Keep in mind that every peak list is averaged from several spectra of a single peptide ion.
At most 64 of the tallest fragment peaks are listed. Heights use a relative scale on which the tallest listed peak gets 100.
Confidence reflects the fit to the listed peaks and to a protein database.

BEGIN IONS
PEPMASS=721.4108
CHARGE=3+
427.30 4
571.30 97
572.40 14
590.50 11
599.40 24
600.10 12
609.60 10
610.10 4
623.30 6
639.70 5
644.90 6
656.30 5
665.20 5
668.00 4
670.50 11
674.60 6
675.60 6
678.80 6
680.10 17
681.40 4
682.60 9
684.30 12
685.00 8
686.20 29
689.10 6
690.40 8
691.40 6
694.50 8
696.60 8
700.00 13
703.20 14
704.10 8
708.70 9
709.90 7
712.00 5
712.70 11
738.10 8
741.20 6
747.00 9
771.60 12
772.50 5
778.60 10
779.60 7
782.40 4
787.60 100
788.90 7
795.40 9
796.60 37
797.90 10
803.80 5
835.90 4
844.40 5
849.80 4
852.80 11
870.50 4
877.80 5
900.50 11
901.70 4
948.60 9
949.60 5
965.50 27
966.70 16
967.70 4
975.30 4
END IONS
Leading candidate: IVNIQNLGLPSLETVPEGLR
How sure: firm, 99%
Mods: none | Chemical formula: C96H164N26O30 | Backbone bonds with an ion: 8 of 19 | Order not fixed by the main ion series: I1-Q5, G8-L9, P10-L12, P16-R20
Annotation: 571.30 -> y(5) | 670.50 -> y(6) | 771.60 -> y(7) | 900.50 -> y(8) | 599.40 -> y(11)^2+ | 684.30 -> y(13)^2+ | 797.90 -> y(15)^2+ | 682.60 -> b(6) | 795.40 -> b(7) | 965.50 -> b(9) | 696.60 -> b(13)^2+ | 747.00 -> b(14)^2+ | 796.60 -> b(15)^2+ | 948.60 -> b(9)-NH3 | 787.60 -> b(15)-H2O^2+ | 572.40 -> y(5) iso1 | 772.50 -> y(7) iso1 | 949.60 -> b(9)-NH3 iso1

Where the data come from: The biological source of the sample is Schizosaccharomyces pombe. Note that fragmentation was by CID. Fragment tolerance: 0.5 m/z.